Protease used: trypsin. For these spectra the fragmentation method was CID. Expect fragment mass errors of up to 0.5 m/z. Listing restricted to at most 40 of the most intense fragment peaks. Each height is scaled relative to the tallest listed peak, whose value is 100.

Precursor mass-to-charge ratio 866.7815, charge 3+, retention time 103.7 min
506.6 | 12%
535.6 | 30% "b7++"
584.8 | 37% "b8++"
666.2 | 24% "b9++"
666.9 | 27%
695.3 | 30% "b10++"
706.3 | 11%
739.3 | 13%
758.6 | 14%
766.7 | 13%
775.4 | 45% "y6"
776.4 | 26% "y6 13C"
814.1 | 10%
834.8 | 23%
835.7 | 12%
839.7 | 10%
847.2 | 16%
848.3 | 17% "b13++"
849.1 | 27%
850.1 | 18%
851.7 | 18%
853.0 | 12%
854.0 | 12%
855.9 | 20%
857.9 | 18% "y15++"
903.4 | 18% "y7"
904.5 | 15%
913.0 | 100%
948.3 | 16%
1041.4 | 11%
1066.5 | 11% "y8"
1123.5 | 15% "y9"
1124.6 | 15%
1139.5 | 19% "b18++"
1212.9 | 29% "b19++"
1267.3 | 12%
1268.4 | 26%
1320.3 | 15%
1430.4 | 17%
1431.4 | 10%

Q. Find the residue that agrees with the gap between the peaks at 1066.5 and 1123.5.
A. The two peaks differ by 57.0; this matches glycine (G), residue mass 57.0.

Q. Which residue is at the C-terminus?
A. Arginine [R].

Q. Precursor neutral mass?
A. From (m/z − 1.00728) × 3 we get 2597.323 Da.

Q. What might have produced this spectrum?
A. [+229.1629]-QYHLLQGVYGSGYQPEQVFR
Match confidence: 0.99
Next best: -

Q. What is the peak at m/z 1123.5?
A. Peak at m/z 1123.5, assigned y9: the last 9 residues (GYQPEQVFR), charge 1+.